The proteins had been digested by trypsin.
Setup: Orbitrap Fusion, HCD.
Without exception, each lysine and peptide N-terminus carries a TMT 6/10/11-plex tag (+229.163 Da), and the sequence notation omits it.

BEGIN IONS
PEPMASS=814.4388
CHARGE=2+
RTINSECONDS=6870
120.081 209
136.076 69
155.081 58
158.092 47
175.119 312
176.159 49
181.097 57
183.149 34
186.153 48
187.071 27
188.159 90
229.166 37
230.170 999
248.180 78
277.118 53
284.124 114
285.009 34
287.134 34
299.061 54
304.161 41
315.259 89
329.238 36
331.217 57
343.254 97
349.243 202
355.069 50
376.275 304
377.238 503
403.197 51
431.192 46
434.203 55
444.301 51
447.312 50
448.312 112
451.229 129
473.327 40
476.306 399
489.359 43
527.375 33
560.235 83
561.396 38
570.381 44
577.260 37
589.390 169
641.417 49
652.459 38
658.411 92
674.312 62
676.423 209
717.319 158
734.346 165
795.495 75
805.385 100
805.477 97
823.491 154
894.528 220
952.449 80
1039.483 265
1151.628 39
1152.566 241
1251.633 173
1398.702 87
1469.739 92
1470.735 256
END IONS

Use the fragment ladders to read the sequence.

From precursor m/z 814.4388 and charge 2+, the neutral mass comes to 1626.863 Da.

We read the y series from the C-terminus, starting from water plus a proton (19.018):
y1 175.119: +156.101 = R
y2 304.161: +129.042 = E
y3 451.229: +147.068 = F
y ion 734.346: +283.117 = possibly P + W
y ion 805.385: +71.039 = A
y ion 952.449: +147.064 = F
y ion 1039.483: +87.034 = S
y ion 1152.566: +113.083 = L/I
y ion 1251.633: +99.067 = V
Remainder from the last y ion to MH+: 376.24 = F with the terminal +229.16

b ladder (N-terminus first), start = proton (1.007):
b1 377.238: +376.231 = F with the terminal +229.16
b2 476.306: +99.068 = V
b3 589.390: +113.084 = L/I
b4 676.423: +87.033 = S
b5 823.491: +147.068 = F
b6 894.528: +71.037 = A

From these steps alone: FVLSFA<gap 283.117>FER. L is written for L/I.

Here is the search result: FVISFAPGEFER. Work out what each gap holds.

The gap of 283.117 is PGE, calculated 283.117.
Total: 1626.861 Da calculated, 1626.863 Da from the precursor.

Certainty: 0.99
Annotated peaks: y1 at 175.119, y2 at 304.161, y3 at 451.229, y6 at 734.346, y7 at 805.385, y7(2+) at 403.197, y8 at 952.449, y9 at 1039.483, y10 at 1152.566, y11 at 1251.633, b1 at 377.238, b2 at 476.306, b3 at 589.390, b4 at 676.423, b5 at 823.491, b6 at 894.528, y1-17 at 158.092, y2-17 at 287.134, y3-17 at 434.203, y6-17 at 717.319, b4-18 at 658.411, b5-18 at 805.477, a1 at 349.243, a2 at 448.312, a3 at 561.396, a5 at 795.495, internal-PG at 155.081, internal-GE at 187.071, internal-EF at 277.118, internal-PGE at 284.124, internal-PGEF at 431.192, internal-PGEFE at 560.235, F immonium at 120.081, whole tag at 230.170